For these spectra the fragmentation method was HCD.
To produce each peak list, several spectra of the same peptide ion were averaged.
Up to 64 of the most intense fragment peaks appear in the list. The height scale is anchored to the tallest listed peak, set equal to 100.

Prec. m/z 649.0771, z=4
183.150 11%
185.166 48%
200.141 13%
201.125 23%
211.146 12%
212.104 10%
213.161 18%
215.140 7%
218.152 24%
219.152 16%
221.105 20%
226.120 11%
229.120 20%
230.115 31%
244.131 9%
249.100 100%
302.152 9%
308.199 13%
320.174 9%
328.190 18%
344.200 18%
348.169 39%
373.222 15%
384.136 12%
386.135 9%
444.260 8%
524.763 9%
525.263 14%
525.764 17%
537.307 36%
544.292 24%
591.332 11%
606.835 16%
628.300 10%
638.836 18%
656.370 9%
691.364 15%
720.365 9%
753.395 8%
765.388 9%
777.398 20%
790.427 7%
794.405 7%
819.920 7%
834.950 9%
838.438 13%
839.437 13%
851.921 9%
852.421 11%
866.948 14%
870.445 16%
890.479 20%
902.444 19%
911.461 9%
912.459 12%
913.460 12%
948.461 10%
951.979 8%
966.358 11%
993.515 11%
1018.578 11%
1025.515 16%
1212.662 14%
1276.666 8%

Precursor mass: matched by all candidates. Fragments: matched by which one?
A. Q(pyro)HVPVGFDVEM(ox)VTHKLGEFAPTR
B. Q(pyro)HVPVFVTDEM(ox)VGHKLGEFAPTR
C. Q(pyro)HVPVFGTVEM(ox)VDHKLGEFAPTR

Pick B, Q(pyro)HVPVFVTDEM(ox)VGHKLGEFAPTR. b and y ions matched to peaks: 12 for A, 21 for B and 15 for C.

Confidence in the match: almost certain
Ions assigned: 249.100 b2, 348.169 b3, 544.292 b5, 201.125 int VT, 221.105 a2, 777.398 y7, 890.479 y8, 902.444 y16++, 344.200 int PVF, 870.445 y16-CH4SO++, 1025.515 y18++, 606.835 y11++, 691.364 b6, 373.222 y3, 1212.662 y11, 993.515 y18-CH4SO++, 591.332 y5, 1018.578 y9, 852.421 b15++, 851.921 y15++, 656.370 y12++, 320.174 a3, 720.365 y6, 444.260 y4, 951.979 y17++, 790.427 b7, 794.405 y14++, 819.920 y15-CH4SO++